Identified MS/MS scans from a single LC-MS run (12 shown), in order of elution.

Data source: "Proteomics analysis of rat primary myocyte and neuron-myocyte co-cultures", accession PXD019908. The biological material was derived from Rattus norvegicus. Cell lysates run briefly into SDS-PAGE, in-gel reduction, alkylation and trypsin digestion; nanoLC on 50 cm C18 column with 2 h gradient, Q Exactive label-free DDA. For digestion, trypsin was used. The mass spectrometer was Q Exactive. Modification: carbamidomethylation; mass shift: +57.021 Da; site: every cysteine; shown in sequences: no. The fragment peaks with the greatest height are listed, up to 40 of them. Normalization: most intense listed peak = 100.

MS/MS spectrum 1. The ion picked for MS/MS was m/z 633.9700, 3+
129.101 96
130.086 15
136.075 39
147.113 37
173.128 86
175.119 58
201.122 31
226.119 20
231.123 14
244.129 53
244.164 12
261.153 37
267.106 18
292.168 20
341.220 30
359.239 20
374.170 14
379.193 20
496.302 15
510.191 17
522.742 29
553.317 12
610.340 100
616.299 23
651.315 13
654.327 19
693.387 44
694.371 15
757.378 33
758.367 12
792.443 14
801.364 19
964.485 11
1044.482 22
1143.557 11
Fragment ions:
- y1 +R, 175.119
- y3 +AI, 359.239
- y4 +H, 496.302
- y5 +G, 553.317
- y6 +G, 610.340
- y7 +M[Oxidation], 757.378
- y7(2+), 379.193
- b3 +SGV, 244.129
- b10, 1044.482
- b10(2+), 522.742
- b11 +V, 1143.557
- y8-CH4SO, 792.443
- b3-H2O, 226.119
- b6-H2O, 654.327
- int(YK), 292.168
- immonium Y, 136.075
Call: SGVYKHEAGDVM[Oxidation]GGHAIR (fairly high, 90%)
Modified residues: oxidation on M12
Molecular formula: C80H126N26O26S
Precursor error: -9.2 ppm
Matched intensity: 47%
Cleavages seen: 8 of 17
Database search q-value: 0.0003
Species: Rattus norvegicus
Residues whose order the peaks leave open: S1-V3, Y4-D10, A16-I17

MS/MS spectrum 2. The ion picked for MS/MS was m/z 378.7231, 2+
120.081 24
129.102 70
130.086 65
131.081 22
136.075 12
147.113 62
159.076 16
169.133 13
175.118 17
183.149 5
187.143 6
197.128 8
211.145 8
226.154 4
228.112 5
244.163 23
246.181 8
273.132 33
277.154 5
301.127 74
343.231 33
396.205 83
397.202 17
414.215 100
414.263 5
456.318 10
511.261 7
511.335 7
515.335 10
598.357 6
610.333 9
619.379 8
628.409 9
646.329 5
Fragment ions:
- y1 +K, 147.113
- y2 +V, 246.181
- y4 +HK, 511.335
- y5 +S, 598.357
- b2 +TG, 159.076
- b5 +SHK, 511.261
- b6 +V, 610.333
- y1-H2O, 129.102
- y1-NH3, 130.086
- a2, 131.081
Call: TGSHKVK (fairly high, 90%)
Modified residues: none
Molecular formula: C32H57N11O10
Precursor error: +3.5 ppm
Matched intensity: 34%
Cleavages seen: 4 of 6
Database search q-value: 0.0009
Residues whose order the peaks leave open: T1-G2, H4-K5

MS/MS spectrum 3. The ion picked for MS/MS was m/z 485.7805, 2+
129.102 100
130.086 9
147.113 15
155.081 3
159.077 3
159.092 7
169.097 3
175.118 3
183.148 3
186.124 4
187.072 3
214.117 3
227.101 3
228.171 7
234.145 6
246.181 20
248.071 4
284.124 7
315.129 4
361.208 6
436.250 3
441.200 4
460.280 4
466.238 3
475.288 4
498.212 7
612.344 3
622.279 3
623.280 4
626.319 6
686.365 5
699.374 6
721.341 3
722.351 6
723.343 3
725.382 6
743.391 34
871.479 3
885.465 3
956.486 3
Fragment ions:
- y1 +K, 147.113
- y2 +V, 246.181
- y3 +D, 361.208
- y4 +V, 460.280
- y6 +PE, 686.365
- y7 +G, 743.391
- y8 +K, 871.479
- y8(2+), 436.250
- b2 +VK, 228.171
- b7, 725.382
- y1-H2O, 129.102
- y1-NH3, 130.086
- int(GPE), 284.124
- int(PEVD), 441.200
Call: VKGPEVDVK (high, 99%)
Modified residues: none
Molecular formula: C43H75N11O14
Precursor error: -3.1 ppm
Matched intensity: 68%
Cleavages seen: 7 of 8
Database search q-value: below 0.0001
Species: Rattus norvegicus
Residues whose order the peaks leave open: P4-E5

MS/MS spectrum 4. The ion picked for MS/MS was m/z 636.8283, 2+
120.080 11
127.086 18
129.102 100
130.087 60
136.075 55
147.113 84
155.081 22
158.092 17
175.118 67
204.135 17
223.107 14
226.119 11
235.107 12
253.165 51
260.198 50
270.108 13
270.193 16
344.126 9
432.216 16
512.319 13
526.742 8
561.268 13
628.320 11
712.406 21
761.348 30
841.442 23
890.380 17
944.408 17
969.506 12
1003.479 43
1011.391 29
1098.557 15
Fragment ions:
- y1 +R, 175.118
- y3 +QE, 432.216
- y4 +E, 561.268
- y6 +AE, 761.348
- y7 +E, 890.380
- y8 +L, 1003.479
- b2 +LR, 270.193
- b4 +LE, 512.319
- b6 +AE, 712.406
- b7 +E, 841.442
- b8 +Q, 969.506
- b9 +E, 1098.557
- y1-NH3, 158.092
- b2-NH3, 253.165
- p-NH3(2+), 628.320
Call: LRLEAEEQER (high, 99%)
Modified residues: none
Molecular formula: C52H89N17O20
Precursor error: -3.9 ppm
Matched intensity: 41%
Cleavages seen: 7 of 9
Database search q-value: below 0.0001
Residues whose order the peaks leave open: L1-R2, A5-E6

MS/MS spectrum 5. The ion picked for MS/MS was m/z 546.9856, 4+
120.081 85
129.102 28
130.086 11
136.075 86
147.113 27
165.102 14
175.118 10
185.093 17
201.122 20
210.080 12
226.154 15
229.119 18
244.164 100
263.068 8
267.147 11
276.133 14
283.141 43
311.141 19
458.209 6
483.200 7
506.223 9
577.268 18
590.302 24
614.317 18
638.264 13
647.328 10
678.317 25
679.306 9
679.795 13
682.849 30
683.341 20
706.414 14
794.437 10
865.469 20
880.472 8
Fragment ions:
- y1 +K, 147.113
- y2 +P, 244.164
- y4 +M[Oxidation]D, 506.223
- y5 +A, 577.268
- y6 +T, 678.317
- b2 +YF, 311.141
- b3 +F, 458.209
- b10(2+), 638.264
- y1-H2O, 129.102
- y1-NH3, 130.086
- y2-H2O, 226.154
- y6-CH4SO, 614.317
- b11-H2O(2+), 679.795
- a2, 283.141
- int(M[Oxidation]D), 263.068
- immonium F, 120.081
- immonium Y, 136.075
Call: YFFFHHSHGDTMTAM[Oxidation]DPK (fairly high, 90%)
Modified residues: oxidation on M15
Molecular formula: C99H133N25O28S2
Precursor error: -2.8 ppm
Matched intensity: 66%
Cleavages seen: 8 of 17
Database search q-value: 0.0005
Species: Rattus norvegicus
Residues whose order the peaks leave open: Y1-F2, F4-D10, T11-M12, M15-D16

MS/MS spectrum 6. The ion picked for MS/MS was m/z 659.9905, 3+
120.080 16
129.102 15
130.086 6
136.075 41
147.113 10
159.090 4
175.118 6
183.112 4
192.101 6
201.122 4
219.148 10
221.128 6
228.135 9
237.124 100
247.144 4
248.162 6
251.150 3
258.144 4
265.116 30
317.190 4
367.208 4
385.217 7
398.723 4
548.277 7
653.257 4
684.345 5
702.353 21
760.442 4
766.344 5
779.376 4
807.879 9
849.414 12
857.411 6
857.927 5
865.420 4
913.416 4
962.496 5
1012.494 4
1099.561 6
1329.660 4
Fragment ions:
- y1 +K, 147.113
- y2 +T, 248.162
- y3 +H, 385.217
- y4 +Y, 548.277
- y6 +PG, 702.353
- y7 +F, 849.414
- y8 +L, 962.496
- y9 +H, 1099.561
- y11 +TE, 1329.660
- y13(2+) +PM, 779.376
- y14(2+) +G, 807.879
- y15(2+) +V, 857.411
- b2 +TY, 265.116
- y1-H2O, 129.102
- y1-NH3, 130.086
- y3-H2O, 367.208
- y6-H2O, 684.345
- a2, 237.124
- int(HL), 251.150
- immonium F, 120.080
- immonium Y, 136.075
Call: TYVGPMTEHLFPGYHTK (high, 99%)
Modified residues: none
Molecular formula: C92H132N22O25S
Precursor error: +2.1 ppm
Matched intensity: 77%
Cleavages seen: 12 of 16
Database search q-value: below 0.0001
Species: Rattus norvegicus
Residues whose order the peaks leave open: T1-Y2, P5-M6, T7-E8, P12-G13

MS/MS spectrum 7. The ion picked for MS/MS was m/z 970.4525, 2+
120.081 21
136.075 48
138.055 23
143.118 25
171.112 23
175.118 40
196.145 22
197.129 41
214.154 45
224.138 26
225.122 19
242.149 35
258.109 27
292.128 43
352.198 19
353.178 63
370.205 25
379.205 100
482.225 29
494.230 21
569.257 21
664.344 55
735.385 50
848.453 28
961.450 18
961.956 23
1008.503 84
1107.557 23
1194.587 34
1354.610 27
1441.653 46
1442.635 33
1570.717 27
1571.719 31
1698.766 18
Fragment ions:
- y1 +R, 175.118
- y3 +GF, 379.205
- y4 +D, 494.230
- y6 +GL, 664.344
- y7 +A, 735.385
- y8 +L, 848.453
- y9 +C, 1008.503
- y10 +V, 1107.557
- y11 +S, 1194.587
- y12 +C, 1354.610
- y13 +S, 1441.653
- y14 +E, 1570.717
- y15 +Q, 1698.766
- b2 +QL, 242.149
- b3 +Q, 370.205
- b2-H2O, 224.138
- b2-NH3, 225.122
- b3-H2O, 352.198
- b3-NH3, 353.178
- b4-NH3, 482.225
- b5-NH3, 569.257
- a2, 214.154
- p-H2O(2+), 961.450
- p-NH3(2+), 961.956
- int(GL-CO), 143.118
- int(GL), 171.112
- int(QE), 258.109
- immonium F, 120.081
- y14 13C, 1571.719
Call: QLQESCSVCLAGLDGFR (high, 99%)
Modified residues: only the fixed ones
Molecular formula: C80H130N24O28S2
Precursor error: -1.2 ppm
Matched intensity: 83%
Cleavages seen: 13 of 16
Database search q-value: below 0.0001
Residues whose order the peaks leave open: Q1-L2, G12-L13, G15-F16

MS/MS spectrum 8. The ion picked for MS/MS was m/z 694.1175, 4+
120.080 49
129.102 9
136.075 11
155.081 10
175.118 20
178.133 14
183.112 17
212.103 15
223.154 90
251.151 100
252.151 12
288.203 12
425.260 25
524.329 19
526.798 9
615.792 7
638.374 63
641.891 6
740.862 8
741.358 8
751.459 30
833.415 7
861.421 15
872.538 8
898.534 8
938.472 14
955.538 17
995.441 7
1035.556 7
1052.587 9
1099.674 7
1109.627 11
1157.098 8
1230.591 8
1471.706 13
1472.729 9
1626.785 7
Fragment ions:
- y1 +R, 175.118
- y2 +L, 288.203
- y3 +H, 425.260
- y4 +V, 524.329
- y5 +N, 638.374
- y6 +I, 751.459
- y7 +F, 898.534
- y8 +G, 955.538
- y9 +P, 1052.587
- y9(2+), 526.798
- y10 +G, 1109.627
- b2 +HL, 251.151
- b12(2+), 740.862
- b15(2+) +IAG, 861.421
- b17(2+) +PG, 938.472
- y9-NH3, 1035.556
- a2, 223.154
- int(GP), 155.081
- int(PN), 212.103
- immonium F, 120.080
- immonium Y, 136.075
- b12(2+) 13C, 741.358
Call: HLPNNEYIDRVEIAGPGFINVHLR (high, 99%)
Modified residues: none
Molecular formula: C125H193N37O35
Precursor error: -1.8 ppm
Matched intensity: 80%
Cleavages seen: 12 of 23
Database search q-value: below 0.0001
Species: Rattus norvegicus
Residues whose order the peaks leave open: H1-L2, P3-E12, I13-A14

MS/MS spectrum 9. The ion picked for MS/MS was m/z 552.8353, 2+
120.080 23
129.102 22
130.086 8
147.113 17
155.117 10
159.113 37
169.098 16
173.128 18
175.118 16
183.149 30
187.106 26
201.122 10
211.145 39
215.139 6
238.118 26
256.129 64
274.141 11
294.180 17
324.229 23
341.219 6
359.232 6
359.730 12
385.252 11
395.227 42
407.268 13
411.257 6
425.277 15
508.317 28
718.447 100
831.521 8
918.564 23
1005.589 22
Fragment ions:
- y1 +K, 147.113
- y2 +F, 294.180
- y3 +T, 395.227
- y4 +I, 508.317
- y6 +PI, 718.447
- y6(2+), 359.730
- y7 +L, 831.521
- y8 +S, 918.564
- y9 +S, 1005.589
- b2 +VS, 187.106
- b3 +S, 274.141
- y1-H2O, 129.102
- y1-NH3, 130.086
- y7-H2O(2+), 407.268
- b2-H2O, 169.098
- b3-H2O, 256.129
- a2, 159.113
- int(SL-CO), 173.128
- int(LP-CO), 183.149
- int(SL), 201.122
- int(LP), 211.145
- int(IT), 215.139
- int(LPI), 324.229
- int(SLPI), 411.257
- int(PIIT), 425.277
- immonium F, 120.080
Call: VSSLPIITFK (high, 99%)
Modified residues: none
Molecular formula: C53H89N11O14
Precursor error: -2.7 ppm
Matched intensity: 89%
Cleavages seen: 8 of 9
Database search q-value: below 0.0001
Species: Rattus norvegicus
Residues whose order the peaks leave open: P5-I6

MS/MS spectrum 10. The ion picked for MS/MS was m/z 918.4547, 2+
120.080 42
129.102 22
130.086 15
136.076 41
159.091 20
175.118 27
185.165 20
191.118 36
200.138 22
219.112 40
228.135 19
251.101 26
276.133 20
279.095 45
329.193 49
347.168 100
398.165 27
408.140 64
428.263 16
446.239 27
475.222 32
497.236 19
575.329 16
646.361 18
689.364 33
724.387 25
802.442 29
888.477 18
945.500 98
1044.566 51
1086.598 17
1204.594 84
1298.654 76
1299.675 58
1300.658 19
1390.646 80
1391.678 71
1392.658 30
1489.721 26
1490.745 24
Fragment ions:
- y1 +R, 175.118
- y3 +GP, 329.193
- y4 +V, 428.263
- y5 +F, 575.329
- y6 +A, 646.361
- y8 +NQ, 888.477
- y9 +G, 945.500
- y10 +V, 1044.566
- y11 +C, 1204.594
- y12 +W, 1390.646
- y13 +V, 1489.721
- b2 +AF, 219.112
- b3 +Q, 347.168
- b4 +V, 446.239
- a2, 191.118
- int(QV-CO), 200.138
- int(QV), 228.135
- int(FQ), 276.133
- immonium F, 120.080
- immonium W, 159.091
Call: AFQVWCVGNQAFVGPR (high, 99%)
Modified residues: only the fixed ones
Molecular formula: C84H122N24O21S
Precursor error: +0.6 ppm
Matched intensity: 54%
Cleavages seen: 12 of 15
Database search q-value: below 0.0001
Species: Rattus norvegicus
Residues whose order the peaks leave open: A1-F2, N9-Q10, G14-P15

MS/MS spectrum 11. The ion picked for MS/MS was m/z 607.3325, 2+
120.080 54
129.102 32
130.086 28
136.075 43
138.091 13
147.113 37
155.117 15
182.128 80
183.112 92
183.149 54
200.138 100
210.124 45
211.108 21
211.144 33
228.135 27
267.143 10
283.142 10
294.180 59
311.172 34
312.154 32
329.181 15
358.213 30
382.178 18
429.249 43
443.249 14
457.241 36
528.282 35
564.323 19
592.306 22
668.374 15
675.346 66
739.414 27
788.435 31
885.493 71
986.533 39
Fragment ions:
- y1 +K, 147.113
- y2 +F, 294.180
- y3 +Y, 457.241
- y4 +A, 528.282
- y5 +F, 675.346
- y6 +L, 788.435
- y7 +P, 885.493
- y7(2+), 443.249
- y8 +T, 986.533
- b2 +QV, 228.135
- b3 +T, 329.181
- y1-H2O, 129.102
- y1-NH3, 130.086
- b2-H2O, 210.124
- b2-NH3, 211.108
- b3-H2O, 311.172
- b3-NH3, 312.154
- b6-H2O, 668.374
- b7-H2O, 739.414
- a2, 200.138
- int(PL-CO), 183.149
- int(PL), 211.144
- int(PLF), 358.213
- int(FAY), 382.178
- int(PLFA), 429.249
- immonium F, 120.080
- immonium Y, 136.075
Call: QVTPLFAYFK (high, 99%)
Modified residues: none
Molecular formula: C61H88N12O14
Precursor error: -3.2 ppm
Matched intensity: 80%
Cleavages seen: 8 of 9
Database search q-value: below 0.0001
Species: Rattus norvegicus
Residues whose order the peaks leave open: Q1-V2

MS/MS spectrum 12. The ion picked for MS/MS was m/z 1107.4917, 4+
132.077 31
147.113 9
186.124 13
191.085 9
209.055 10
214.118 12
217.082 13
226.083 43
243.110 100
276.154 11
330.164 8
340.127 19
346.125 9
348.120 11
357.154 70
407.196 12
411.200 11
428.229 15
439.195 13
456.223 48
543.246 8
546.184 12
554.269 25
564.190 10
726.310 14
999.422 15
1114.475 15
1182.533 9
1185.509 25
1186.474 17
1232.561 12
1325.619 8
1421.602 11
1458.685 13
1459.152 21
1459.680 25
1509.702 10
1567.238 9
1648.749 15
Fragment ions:
- y1 +K, 147.113
- y2 +E, 276.154
- y3 +M, 407.196
- y4 +F, 554.269
- y6 +GD, 726.310
- y8 +CL, 999.422
- y9 +D, 1114.475
- y10 +A, 1185.509
- y12 +HV, 1421.602
- y21(2+), 1182.533
- y26(2+), 1458.685
- b2 +NQ, 243.110
- b3 +N, 357.154
- b4 +V, 456.223
- b5 +S, 543.246
- y7-H2O(2+), 411.200
- b2-NH3, 226.083
- b3-NH3, 340.127
- b4-NH3, 439.195
- b30-NH3(2+), 1648.749
- a4, 428.229
- int(NV-CO), 186.124
- int(NV), 214.118
- int(ES), 217.082
- int(ESE), 346.125
Call: NQNVSMESEIYDTPENIVHGSGTQLFDHVADCLGDFMEK (fairly high, 90%)
Modified residues: only the fixed ones
Molecular formula: C188H284N50O68S3
Precursor error: -2.0 ppm
Matched intensity: 74%
Cleavages seen: 15 of 38
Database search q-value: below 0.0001
Species: Rattus norvegicus
Residues whose order the peaks leave open: N1-Q2, M6-T13, P14-V18, H19-D27, H28-V29, C32-L33, G34-D35